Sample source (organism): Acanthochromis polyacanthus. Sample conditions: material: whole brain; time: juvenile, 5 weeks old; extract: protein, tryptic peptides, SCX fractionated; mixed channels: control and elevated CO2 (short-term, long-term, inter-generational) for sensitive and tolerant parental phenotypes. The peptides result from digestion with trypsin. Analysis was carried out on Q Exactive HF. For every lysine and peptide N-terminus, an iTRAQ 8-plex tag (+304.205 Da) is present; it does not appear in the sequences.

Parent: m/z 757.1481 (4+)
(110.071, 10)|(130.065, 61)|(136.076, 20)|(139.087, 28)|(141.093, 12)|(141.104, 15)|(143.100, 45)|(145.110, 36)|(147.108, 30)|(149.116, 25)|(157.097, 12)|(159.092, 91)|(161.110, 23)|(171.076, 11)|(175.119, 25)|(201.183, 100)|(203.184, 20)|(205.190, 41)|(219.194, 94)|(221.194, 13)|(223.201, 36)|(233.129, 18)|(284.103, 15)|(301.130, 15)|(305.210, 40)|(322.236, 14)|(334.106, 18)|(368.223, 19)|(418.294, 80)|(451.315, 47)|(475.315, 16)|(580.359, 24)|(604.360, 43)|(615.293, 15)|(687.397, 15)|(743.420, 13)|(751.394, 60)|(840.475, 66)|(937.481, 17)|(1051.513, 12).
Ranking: {"LGEM[+15.9949]WNSTAAEDKQPYEK": 0.99}
Modifications: oxidation on M4
Theoretical neutral mass: 3024.5631 Da
Error: +0.1 ppm
Share of listed intensity explained: 43%
Backbone bonds with an ion: 10 of 17
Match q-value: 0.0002
Assignments:
* 159.092 = immonium W
* 418.294 = b1
* 840.475 = y4
* 751.394 = b4
* 451.315 = y1
* 604.360 = b3
* 305.210 = tag ion
* 580.359 = y2
* 136.076 = immonium Y
* 334.106 = internal-GEM[+15.9949]
* 937.481 = b5
* 475.315 = b2
* 687.397 = b4-CH4SO
* 743.420 = y3
* 1051.513 = b6